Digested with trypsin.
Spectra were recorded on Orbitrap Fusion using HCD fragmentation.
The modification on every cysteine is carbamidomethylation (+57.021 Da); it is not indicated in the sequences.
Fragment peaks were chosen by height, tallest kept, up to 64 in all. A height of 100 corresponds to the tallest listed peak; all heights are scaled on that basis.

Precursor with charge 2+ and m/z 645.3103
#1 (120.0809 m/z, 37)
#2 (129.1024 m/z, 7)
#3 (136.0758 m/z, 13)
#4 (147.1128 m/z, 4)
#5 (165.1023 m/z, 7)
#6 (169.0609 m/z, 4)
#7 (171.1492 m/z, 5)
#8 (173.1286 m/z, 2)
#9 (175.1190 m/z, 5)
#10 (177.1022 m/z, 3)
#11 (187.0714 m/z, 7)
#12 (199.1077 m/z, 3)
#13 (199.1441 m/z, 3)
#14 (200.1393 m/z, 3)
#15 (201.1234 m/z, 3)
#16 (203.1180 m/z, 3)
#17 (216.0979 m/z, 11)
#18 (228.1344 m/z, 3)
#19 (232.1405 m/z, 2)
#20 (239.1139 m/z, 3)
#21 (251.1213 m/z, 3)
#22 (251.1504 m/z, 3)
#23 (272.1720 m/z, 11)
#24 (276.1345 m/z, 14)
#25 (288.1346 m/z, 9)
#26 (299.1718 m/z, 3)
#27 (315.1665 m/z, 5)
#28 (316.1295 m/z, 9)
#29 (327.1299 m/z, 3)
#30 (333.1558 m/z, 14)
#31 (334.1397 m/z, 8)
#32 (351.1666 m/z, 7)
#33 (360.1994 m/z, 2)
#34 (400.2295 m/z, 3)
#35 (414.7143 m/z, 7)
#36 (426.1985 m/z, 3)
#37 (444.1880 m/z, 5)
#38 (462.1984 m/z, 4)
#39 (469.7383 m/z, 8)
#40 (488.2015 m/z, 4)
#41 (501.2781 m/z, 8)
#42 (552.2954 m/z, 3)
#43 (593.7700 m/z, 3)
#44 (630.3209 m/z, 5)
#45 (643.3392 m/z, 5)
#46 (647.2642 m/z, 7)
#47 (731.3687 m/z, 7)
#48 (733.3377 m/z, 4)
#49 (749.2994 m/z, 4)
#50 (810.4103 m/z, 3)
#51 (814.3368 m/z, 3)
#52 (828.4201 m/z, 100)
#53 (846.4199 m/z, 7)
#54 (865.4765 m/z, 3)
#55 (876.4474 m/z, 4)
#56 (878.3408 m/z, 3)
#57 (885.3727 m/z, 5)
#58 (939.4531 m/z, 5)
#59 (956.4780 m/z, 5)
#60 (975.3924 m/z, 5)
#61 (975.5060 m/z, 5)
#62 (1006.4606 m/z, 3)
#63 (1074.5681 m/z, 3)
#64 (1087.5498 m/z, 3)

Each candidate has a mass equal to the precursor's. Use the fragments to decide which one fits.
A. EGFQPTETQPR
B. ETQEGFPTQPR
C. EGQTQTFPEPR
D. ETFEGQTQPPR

Answer A: EGFQPTETQPR. Number of matched b and y ions: 12 for A, 5 for B, 4 for C and 2 for D.

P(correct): 99%
Ions assigned: {"828.4201": "y7", "120.0809": "F immonium", "276.1345": "int FQ", "333.1558": "int GFQ", "272.1720": "y2", "316.1295": "b3-H2O", "469.7383": "y8-H2O++", "334.1397": "b3", "501.2781": "y4", "414.7143": "y7++", "187.0714": "b2", "731.3687": "y6", "956.4780": "y8", "939.4531": "y8-NH3", "630.3209": "y5", "175.1190": "y1", "444.1880": "b4-H2O", "462.1984": "b4", "169.0609": "b2-H2O", "400.2295": "y3", "810.4103": "y7-H2O", "199.1077": "int PT"}